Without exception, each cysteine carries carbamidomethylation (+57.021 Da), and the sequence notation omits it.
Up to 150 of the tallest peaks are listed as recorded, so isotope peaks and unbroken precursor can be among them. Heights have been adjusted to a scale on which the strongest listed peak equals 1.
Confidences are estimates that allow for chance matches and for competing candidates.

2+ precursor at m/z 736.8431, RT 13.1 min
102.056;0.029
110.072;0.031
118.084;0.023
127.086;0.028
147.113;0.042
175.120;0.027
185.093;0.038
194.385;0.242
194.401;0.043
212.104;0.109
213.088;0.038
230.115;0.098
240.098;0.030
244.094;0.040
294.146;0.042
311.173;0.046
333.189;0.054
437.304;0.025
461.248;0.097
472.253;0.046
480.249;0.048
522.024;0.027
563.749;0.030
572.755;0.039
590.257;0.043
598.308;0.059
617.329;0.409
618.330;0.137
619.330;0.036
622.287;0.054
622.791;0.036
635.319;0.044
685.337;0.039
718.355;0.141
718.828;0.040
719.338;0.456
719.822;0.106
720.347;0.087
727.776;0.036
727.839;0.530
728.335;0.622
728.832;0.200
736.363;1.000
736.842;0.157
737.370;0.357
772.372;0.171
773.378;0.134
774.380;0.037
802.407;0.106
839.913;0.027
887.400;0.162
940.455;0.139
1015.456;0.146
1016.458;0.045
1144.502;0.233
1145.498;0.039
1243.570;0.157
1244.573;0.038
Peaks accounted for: 175.120 y1; 333.189 y3; 461.248 y4; 598.308 y5; 685.337 y6; 772.372 y7; 887.400 y8; 1015.456 y9; 1144.502 y10; 572.755 y10 2+; 1243.570 y11; 622.287 y11 2+; 230.115 b2; 563.749 y10-H2O 2+; 212.104 b2-H2O; 213.088 b2-NH3; 311.173 b3-H2O; 727.839 precursor-H2O 2+; 728.335 precursor-NH3 2+; 736.842 precursor 2+; 244.094 internal-QD; 102.056 E immonium; 110.072 H immonium; 622.791 y11 2+ M+1; 728.832 precursor-NH3 2+ M+1; 773.378 y7 M+1; 774.380 y7 M+2; 1016.458 y9 M+1; 1145.498 y10 M+1; 1244.573 y11 M+1
Sequence: QTVEQDSSHQTGR [high, 99%]
Bond coverage: 10 of 12
Protein: Cornulin (CRNN, Q9UBG3)
Position in protein: 240-252
Species: Homo sapiens

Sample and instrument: Biological source: Homo sapiens. Conditions of this sample: material: saliva; clinical group: healthy. Note that fragmentation was by HCD.